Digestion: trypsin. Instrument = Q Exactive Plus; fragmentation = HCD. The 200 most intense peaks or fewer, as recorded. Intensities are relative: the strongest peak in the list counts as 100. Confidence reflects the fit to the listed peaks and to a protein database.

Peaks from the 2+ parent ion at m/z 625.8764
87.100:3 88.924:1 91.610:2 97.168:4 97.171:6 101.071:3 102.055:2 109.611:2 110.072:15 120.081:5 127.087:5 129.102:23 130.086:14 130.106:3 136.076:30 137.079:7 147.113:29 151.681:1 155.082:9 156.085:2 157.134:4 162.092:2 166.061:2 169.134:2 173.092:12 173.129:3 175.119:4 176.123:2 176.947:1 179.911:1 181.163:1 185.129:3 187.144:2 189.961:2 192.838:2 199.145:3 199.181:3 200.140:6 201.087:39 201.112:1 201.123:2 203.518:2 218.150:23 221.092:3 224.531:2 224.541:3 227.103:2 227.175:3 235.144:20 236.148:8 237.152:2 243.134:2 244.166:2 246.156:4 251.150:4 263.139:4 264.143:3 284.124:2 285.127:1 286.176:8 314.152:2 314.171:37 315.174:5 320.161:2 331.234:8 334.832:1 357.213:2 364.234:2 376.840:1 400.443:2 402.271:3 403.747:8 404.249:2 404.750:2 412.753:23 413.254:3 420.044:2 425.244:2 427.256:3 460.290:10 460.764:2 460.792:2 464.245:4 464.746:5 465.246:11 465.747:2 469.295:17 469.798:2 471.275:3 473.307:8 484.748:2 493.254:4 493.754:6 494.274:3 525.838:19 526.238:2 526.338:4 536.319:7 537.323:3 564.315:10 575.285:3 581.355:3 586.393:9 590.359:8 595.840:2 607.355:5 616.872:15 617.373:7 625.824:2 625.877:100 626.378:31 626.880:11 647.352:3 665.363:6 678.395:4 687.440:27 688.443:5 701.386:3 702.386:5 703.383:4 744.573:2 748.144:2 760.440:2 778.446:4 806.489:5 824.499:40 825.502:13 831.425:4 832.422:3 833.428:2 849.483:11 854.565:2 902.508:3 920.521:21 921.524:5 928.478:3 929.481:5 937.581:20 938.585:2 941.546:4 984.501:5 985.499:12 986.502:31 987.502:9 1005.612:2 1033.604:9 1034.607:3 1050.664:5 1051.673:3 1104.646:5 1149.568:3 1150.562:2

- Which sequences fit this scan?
  1. AEILHTLAALAK (confidence 99%)

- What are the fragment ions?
  147.113  y1
218.150  y2
331.234  y3
402.271  y4
473.307  y5
586.393  y6
687.440  y7
824.499  y8
412.753  y8^2
937.581  y9
469.295  y9^2
1050.664  y10
525.838  y10^2
590.359  y11^2
201.087  b2
314.171  b3
427.256  b4
564.315  b5
665.363  b6
778.446  b7
849.483  b8
425.244  b8^2
920.521  b9
460.764  b9^2
1033.604  b10
1104.646  b11
129.102  y1-H2O
130.086  y1-NH3
200.140  y2-H2O
201.123  y2-NH3
806.489  y8-H2O
403.747  y8-H2O^2
460.290  y9-H2O^2
581.355  y11-H2O^2
647.352  b6-H2O
760.440  b7-H2O
902.508  b9-H2O
173.092  a2
286.176  a3
536.319  a5
1005.612  a10
616.872  parent-H2O^2
625.877  parent^2
157.134  int(LA-CO)
185.129  int(LA)
199.181  int(IL-CO)
227.175  int(IL)
243.134  int(EI)
251.150  int(LH)
357.213  int(TLAA)
364.234  int(ILH)
102.055  imm E
110.072  imm H
130.106  y1-H2O M+1
315.174  b3 M+1
404.249  y8-H2O^2 M+1
404.750  y8-H2O^2 M+2
413.254  y8^2 M+1
460.792  y9-H2O^2 M+1
469.798  y9^2 M+1
526.338  y10^2 M+1
537.323  a5 M+1
617.373  parent-H2O^2 M+1
626.378  parent^2 M+1
626.880  parent^2 M+2
688.443  y7 M+1
825.502  y8 M+1
921.524  b9 M+1
938.585  y9 M+1
1034.607  b10 M+1
1051.673  y10 M+1

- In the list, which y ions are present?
  y1, y2, y3, y4, y5, y6, y7, y8, y9, y10 and y11.

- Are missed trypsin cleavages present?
  No site was missed.

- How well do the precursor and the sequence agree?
  Calc. m/z 625.8770, error -0.9 ppm.